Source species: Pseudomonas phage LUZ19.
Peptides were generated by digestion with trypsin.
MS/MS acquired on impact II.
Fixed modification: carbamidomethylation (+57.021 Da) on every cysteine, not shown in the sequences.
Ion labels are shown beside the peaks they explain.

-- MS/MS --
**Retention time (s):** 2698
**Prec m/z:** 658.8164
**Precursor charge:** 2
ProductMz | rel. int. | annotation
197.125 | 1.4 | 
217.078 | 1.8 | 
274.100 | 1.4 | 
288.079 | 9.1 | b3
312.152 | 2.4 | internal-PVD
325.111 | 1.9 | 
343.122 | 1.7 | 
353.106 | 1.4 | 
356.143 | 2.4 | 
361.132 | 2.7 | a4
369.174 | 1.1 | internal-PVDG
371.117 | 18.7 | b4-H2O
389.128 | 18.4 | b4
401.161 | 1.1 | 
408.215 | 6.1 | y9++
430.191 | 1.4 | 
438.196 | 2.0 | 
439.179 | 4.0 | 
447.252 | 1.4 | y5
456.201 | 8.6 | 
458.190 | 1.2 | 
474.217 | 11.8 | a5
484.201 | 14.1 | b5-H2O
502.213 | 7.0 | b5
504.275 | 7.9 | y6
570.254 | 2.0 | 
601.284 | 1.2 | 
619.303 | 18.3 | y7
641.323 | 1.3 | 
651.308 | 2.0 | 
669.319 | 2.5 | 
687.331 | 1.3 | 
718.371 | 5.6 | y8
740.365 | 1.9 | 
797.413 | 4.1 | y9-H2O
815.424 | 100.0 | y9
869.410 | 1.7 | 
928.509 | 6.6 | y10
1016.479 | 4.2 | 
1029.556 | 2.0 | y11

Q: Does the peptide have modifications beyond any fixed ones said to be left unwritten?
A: Affirmative: deamidation on N1.

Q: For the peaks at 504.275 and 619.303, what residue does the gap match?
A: The distance between the peaks is 115.028, which fits the residue mass of aspartate (D), 115.027.

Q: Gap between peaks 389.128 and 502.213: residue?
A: Here the gap is 113.085, a match for leucine or isoleucine (L/I) with its residue mass of 113.084.

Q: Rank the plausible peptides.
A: N(+0.98)GDTLPVDGGGSVK
Confidence: secure
Could also be: none found

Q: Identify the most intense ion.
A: The peak at m/z 815.424 belongs to y9, i.e. the last 9 residues (PVDGGGSVK), charge 1+.

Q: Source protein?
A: Phage particle protein (gp47, A9J7E3), residues 73 to 86.